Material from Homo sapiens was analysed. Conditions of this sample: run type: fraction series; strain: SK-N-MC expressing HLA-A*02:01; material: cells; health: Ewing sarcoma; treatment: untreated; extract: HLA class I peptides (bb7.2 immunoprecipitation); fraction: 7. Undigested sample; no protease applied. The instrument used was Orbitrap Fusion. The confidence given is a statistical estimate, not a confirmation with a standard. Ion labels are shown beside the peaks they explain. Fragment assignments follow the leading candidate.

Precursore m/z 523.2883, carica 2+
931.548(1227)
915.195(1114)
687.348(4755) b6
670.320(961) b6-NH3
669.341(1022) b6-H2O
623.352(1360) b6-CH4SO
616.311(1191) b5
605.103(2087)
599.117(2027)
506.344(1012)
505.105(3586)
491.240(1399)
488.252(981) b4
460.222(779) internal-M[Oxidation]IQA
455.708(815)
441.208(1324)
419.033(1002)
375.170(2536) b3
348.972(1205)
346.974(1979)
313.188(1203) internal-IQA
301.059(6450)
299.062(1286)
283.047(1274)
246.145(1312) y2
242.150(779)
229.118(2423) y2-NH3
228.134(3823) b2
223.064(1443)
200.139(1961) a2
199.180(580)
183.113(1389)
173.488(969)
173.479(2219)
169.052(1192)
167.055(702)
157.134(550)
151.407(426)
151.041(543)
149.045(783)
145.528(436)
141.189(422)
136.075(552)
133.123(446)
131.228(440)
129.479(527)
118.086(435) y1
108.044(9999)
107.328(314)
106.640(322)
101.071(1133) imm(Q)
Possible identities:
- NLM[Oxidation]IQAIQV [more likely than not]
- M[Oxidation]VQLQALQV [less likely]
Neutral mass: 1044.562 Da